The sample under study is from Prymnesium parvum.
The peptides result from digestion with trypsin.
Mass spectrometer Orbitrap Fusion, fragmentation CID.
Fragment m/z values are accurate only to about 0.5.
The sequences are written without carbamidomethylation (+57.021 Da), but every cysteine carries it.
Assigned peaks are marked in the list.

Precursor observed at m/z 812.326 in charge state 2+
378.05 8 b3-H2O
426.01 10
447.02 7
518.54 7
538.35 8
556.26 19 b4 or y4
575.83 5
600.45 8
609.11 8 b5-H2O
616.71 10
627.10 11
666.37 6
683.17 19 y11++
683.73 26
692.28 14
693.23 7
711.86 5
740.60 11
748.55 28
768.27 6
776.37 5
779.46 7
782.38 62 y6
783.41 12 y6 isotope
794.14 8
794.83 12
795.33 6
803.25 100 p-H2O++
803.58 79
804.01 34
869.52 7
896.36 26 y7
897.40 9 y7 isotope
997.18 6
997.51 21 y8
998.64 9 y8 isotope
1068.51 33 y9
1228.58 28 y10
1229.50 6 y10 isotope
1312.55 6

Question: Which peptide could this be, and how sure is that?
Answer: EEHCATNPEYMSR
Match confidence: 99%

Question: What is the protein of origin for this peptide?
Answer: ShKT domain-containing protein (AB1Y20_010898, A0AB34IT45), residues 27 to 39.

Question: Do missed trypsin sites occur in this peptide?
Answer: None present.

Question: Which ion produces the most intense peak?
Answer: m/z 803.25 corresponds to p-H2O++, i.e. the whole peptide after loss of water.

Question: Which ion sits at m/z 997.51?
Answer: Assignment for m/z 997.51: y8, i.e. the last 8 residues (TNPEYMSR), charge 1+.